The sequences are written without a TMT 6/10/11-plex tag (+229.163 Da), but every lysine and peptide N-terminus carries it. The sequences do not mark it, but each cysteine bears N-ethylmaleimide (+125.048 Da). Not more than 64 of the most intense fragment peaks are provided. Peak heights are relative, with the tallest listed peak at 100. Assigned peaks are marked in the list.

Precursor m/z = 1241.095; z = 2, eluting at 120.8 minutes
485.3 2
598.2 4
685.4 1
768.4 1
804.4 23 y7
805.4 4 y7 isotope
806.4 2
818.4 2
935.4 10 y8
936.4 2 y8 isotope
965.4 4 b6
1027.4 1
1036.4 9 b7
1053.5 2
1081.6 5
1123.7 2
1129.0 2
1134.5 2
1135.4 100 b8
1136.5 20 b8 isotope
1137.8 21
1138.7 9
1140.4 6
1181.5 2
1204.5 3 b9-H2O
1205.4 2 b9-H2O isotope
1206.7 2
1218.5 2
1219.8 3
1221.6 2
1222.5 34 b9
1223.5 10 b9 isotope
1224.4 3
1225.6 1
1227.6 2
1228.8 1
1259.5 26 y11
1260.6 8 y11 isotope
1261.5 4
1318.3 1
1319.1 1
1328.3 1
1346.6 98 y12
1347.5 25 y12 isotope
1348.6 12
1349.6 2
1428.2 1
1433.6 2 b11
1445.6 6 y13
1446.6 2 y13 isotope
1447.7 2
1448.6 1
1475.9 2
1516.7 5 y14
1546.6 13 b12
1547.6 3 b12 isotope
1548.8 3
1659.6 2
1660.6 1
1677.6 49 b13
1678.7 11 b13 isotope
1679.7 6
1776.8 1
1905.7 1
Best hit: STGCDFAVSPNLMPMQQIST (0.99)
PTMs: only the fixed ones; Elemental formula: C103[13C]4H170N25[15N]O35S3; Monoisotopic mass: 2480.1589 Da; Matched intensity: 79%; Cleavages seen: 7 of 19; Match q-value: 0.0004; Protein's organism: Mus musculus; Observed mass: 2480.175 Da; Residues the ladder does not order: S1-F6, P10-N11, P14-T20

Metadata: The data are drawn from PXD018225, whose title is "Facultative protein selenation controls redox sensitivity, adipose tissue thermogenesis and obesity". The sample was sourced from Mus musculus. Digestion protease: trypsin. Spectra were acquired by CID fragmentation; the instrument was LTQ Orbitrap Velos. Fragment m/z values are accurate only to about 0.5.